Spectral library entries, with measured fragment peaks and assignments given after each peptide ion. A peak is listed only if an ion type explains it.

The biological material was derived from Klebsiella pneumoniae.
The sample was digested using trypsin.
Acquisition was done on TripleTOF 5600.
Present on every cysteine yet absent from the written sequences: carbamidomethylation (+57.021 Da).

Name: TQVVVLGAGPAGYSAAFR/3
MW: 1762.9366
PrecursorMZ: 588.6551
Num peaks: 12
120.078 38 imm. F
175.117 35 y1+
230.112 70 b2+
327.200 24 internal QVV
329.181 67 b3+
376.195 42 y3-NH3+
393.227 31 y3+
428.250 35 b4+
464.259 35 y4+
551.300 100 y5+
771.367 50 y7+
842.408 73 y8+
Assignment confidence: 99%

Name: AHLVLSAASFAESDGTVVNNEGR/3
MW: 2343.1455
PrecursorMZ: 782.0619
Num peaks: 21
209.101 43 b2+
244.092 20 internal NE
322.183 60 b3+
421.259 70 b4+
534.343 40 b5+
572.251 33 y5-NH3+
589.265 73 y5+
621.379 33 b6+
671.320 27 y6-NH3+
688.331 100 y6+
692.419 62 b7+
763.454 66 b8+
787.409 46 y7+
832.458 56 b9-H2O+
850.487 30 b9+
888.452 27 y8+
945.458 20 y9+
979.556 20 b10-H2O+
1060.509 21 y10+
1147.542 40 y11+
1258.583 32 y12-H2O+
Assignment confidence: 99%

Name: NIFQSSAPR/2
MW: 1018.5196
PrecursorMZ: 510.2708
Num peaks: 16
86.095 49 imm. L/I
120.078 37 imm. F
175.115 38 y1+
200.135 100 a2+
228.133 17 b2+
255.143 56 y2-NH3+
272.173 27 y2+
314.164 11 y6-H2O++
357.193 11 b3-H2O+
375.194 11 b3+
517.273 56 y5+
627.323 16 y6-H2O+
628.295 11 y6-NH3+
645.329 32 y6+
774.403 23 y7-H2O+
792.390 56 y7+
Assignment confidence: 99%